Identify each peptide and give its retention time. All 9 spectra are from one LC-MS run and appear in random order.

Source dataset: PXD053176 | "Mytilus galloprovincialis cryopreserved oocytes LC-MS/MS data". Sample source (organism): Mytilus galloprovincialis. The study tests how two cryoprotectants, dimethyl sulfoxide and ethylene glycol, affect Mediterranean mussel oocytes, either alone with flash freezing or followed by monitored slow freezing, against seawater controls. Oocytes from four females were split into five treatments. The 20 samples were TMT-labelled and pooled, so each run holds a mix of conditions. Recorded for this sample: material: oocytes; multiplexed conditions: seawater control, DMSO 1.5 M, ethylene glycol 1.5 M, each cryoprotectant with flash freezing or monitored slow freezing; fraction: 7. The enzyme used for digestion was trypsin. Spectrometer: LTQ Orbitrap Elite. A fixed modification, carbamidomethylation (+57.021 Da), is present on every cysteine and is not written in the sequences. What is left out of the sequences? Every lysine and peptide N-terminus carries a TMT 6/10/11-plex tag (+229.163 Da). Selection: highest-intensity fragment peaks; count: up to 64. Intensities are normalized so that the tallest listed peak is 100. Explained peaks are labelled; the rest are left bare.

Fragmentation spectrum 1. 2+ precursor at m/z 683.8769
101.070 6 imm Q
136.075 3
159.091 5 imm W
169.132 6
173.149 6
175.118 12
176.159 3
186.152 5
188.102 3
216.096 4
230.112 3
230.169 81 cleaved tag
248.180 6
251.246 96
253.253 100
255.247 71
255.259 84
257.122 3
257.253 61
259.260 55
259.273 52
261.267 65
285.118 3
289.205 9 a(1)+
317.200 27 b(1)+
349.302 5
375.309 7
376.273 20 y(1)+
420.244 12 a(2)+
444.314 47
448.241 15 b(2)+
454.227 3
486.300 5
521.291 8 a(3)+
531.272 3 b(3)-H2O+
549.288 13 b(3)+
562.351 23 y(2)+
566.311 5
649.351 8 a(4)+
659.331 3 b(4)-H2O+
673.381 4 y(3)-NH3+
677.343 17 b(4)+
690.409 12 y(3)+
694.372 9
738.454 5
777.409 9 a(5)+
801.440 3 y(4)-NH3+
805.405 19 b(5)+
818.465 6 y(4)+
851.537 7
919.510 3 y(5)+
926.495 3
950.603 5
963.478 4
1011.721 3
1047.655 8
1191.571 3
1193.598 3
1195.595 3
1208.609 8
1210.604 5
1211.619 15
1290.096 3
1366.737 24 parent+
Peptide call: SMTQQWK
Confidence: almost certain, 99%
Other contenders: none in contention
Eluted at 90.0 min

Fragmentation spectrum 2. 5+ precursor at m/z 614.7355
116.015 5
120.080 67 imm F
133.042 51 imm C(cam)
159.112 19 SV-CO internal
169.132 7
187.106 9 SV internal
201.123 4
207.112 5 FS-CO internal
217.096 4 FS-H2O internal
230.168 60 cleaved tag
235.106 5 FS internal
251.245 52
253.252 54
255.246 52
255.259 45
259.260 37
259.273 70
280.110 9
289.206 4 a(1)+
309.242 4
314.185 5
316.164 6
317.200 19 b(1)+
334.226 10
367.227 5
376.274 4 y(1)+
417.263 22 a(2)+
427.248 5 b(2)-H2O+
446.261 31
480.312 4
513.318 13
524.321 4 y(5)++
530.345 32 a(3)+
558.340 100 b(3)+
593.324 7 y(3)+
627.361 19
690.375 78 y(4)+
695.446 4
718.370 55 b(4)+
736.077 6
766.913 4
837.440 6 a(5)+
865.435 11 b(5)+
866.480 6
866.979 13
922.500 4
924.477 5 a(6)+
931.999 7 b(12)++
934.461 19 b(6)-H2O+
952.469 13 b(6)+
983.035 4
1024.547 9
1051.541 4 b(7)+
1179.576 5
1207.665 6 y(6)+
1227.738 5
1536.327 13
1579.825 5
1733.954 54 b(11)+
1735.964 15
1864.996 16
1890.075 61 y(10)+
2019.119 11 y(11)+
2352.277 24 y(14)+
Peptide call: SQICFSVEPVKECKPGCK
Confidence: almost certain, 99%
Other contenders: none in contention
Eluted at 105.2 min

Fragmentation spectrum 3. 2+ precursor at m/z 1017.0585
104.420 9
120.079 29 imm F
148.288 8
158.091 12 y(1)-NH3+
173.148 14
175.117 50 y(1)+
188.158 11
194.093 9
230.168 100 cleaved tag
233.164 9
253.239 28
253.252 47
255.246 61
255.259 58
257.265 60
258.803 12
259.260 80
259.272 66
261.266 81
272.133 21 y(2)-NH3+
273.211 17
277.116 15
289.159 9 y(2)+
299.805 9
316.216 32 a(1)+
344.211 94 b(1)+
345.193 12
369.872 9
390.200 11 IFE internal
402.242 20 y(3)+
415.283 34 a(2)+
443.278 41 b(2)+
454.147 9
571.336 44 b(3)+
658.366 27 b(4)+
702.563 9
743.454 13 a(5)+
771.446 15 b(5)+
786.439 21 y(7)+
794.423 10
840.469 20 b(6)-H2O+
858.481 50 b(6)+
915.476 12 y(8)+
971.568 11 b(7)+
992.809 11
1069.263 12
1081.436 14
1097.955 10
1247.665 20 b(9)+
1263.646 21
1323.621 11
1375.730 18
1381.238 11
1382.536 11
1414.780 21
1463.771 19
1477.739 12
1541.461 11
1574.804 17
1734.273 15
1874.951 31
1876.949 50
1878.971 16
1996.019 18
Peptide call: NVQSLSIFELAAELNR
Confidence: almost certain, 99%
Other contenders: none in contention
Eluted at 185.5 min

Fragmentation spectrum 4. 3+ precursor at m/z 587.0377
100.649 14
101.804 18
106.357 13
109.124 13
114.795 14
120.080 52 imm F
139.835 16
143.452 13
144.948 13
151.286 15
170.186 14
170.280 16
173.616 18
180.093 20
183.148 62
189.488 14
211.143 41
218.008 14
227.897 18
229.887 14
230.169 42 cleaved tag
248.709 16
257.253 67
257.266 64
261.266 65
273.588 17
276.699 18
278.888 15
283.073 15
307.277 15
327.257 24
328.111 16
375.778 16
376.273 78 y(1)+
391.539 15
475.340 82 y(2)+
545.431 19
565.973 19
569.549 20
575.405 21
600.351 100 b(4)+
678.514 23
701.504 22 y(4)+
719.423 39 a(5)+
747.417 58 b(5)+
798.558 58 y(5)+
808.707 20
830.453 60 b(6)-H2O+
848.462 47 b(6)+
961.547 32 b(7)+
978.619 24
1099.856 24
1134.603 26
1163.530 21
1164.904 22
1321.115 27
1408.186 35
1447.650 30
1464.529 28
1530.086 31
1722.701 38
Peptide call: AGIEFTLPILVK
Confidence: almost certain, 99%
Other contenders: none in contention
Eluted at 182.7 min

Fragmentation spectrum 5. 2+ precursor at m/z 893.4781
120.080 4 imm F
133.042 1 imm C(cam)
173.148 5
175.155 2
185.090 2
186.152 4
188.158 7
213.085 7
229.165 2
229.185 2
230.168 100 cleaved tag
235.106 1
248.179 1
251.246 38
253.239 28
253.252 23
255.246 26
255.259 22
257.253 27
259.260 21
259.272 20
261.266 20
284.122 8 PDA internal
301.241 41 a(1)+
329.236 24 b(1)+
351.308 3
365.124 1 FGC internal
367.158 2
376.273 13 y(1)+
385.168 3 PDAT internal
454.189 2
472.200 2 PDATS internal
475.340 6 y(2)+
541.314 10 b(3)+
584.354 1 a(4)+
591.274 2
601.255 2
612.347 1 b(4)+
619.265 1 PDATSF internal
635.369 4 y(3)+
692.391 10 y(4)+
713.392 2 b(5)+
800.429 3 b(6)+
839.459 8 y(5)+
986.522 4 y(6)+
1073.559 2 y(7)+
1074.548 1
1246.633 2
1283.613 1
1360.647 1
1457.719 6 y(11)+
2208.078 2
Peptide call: VPDATSFFGCVK
Confidence: almost certain, 99%
Other contenders: none in contention
Eluted at 148.9 min

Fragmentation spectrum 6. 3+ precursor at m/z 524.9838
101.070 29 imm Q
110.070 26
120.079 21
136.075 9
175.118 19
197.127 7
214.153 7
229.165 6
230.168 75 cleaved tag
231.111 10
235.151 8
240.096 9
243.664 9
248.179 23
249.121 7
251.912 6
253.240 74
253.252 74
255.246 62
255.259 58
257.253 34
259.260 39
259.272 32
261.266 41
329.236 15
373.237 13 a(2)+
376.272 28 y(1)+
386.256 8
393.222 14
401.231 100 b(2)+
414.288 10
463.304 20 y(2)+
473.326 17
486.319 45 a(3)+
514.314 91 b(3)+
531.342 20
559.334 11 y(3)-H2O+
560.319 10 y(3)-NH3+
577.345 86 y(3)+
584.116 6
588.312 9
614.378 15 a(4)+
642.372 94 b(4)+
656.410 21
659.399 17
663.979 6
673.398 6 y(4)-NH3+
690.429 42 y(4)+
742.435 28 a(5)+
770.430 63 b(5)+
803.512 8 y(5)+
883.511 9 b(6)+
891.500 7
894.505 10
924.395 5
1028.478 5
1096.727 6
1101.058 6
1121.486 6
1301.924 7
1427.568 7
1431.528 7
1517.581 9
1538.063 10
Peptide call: GNIQQLINSK
Confidence: almost certain, 99%
Other contenders: none in contention
Eluted at 117.7 min

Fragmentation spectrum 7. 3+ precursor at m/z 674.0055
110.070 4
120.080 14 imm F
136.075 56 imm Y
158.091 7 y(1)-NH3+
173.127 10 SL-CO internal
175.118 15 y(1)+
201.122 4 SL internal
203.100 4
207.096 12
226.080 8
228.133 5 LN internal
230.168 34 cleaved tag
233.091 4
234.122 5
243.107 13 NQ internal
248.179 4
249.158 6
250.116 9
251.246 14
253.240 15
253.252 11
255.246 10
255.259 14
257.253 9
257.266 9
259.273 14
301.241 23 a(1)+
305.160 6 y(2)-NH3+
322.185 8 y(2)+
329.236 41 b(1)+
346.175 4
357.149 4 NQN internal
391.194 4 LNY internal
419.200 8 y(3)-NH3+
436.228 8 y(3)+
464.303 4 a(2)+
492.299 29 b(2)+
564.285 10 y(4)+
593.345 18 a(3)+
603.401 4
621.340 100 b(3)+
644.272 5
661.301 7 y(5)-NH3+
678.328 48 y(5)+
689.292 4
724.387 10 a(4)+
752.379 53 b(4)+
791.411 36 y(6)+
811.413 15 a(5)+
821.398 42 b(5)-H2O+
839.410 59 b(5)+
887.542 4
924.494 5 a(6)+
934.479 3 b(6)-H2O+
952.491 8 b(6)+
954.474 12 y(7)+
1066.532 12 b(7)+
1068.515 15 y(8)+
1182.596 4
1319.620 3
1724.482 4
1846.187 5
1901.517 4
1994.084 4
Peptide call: VYEMSLNYLNQNFR
Confidence: almost certain, 99%
Other contenders: none in contention
Eluted at 157.5 min

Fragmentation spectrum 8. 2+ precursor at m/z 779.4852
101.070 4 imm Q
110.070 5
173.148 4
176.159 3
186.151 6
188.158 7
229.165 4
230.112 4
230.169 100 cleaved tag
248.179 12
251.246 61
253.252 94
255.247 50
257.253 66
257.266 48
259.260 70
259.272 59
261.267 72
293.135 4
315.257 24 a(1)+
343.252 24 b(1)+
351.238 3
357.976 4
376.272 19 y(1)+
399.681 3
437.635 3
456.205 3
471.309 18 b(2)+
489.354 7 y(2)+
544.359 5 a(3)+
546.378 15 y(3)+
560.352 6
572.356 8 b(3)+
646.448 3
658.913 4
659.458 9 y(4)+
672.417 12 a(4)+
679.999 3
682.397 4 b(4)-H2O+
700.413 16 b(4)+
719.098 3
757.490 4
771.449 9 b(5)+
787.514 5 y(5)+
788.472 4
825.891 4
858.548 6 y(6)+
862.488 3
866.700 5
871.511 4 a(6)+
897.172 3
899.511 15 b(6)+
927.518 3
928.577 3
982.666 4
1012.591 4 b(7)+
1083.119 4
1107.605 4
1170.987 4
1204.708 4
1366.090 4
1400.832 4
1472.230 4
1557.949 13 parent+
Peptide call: LQTQAQLGLK
Confidence: almost certain, 99%
Other contenders: none in contention
Eluted at 108.2 min

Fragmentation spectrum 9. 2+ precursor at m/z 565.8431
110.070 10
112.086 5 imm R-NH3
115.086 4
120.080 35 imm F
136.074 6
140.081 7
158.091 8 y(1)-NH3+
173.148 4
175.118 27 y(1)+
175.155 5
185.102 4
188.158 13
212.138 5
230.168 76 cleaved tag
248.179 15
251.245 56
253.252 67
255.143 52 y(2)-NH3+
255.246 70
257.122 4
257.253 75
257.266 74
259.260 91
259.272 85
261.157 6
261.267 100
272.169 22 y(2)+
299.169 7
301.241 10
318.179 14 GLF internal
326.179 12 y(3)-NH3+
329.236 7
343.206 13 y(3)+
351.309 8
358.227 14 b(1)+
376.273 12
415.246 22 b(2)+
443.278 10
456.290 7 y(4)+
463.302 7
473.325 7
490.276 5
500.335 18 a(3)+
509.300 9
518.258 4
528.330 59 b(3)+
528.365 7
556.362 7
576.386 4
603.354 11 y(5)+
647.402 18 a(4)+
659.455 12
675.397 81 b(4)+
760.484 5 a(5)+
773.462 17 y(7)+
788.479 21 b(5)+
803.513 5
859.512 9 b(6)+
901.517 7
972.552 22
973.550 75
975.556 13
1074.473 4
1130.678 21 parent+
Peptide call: QGLFIAPR
Confidence: almost certain, 99%
Other contenders: none in contention
Eluted at 104.7 min